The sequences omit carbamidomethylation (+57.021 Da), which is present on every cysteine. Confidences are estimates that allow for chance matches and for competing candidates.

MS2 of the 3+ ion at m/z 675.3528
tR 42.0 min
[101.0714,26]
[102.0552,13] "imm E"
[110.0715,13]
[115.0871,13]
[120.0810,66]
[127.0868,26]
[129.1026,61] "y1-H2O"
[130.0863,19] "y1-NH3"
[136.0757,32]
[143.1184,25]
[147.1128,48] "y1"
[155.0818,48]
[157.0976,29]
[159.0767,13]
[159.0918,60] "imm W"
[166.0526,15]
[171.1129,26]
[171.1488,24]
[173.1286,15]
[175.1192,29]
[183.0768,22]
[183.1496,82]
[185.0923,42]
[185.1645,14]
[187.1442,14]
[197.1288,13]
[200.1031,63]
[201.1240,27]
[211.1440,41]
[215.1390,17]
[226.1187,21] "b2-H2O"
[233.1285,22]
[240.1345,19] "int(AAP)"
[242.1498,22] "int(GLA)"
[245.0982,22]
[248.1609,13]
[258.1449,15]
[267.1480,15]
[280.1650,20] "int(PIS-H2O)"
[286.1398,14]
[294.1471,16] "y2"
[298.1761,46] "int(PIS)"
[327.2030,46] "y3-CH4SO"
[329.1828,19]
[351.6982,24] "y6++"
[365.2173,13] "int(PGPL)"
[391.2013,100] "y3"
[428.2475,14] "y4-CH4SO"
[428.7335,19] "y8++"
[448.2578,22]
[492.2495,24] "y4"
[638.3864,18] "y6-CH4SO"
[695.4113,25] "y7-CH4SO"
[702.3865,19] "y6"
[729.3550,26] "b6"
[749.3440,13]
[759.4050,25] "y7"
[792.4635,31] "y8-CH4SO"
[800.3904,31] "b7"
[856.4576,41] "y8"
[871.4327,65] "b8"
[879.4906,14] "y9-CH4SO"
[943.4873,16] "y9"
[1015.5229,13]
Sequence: KDEWGLAAPISPGPLTPM[Oxidation]K
Est. probability: 99%
Calculated monoisotopic mass: 2023.0448 Da; Error: -4.1 ppm; Cleavages seen: 11 of 18; Protein: Microtubule-associated protein (MAP2, A0ABI7YUH5); Species: Felis catus; Observed mass: 2023.037 Da

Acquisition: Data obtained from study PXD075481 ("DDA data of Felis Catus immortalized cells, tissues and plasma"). The sample is from Felis catus. The sample: material: brain tissue; health: healthy. Proteins were proteolysed with trypsin. Measured on Q Exactive HF (HCD).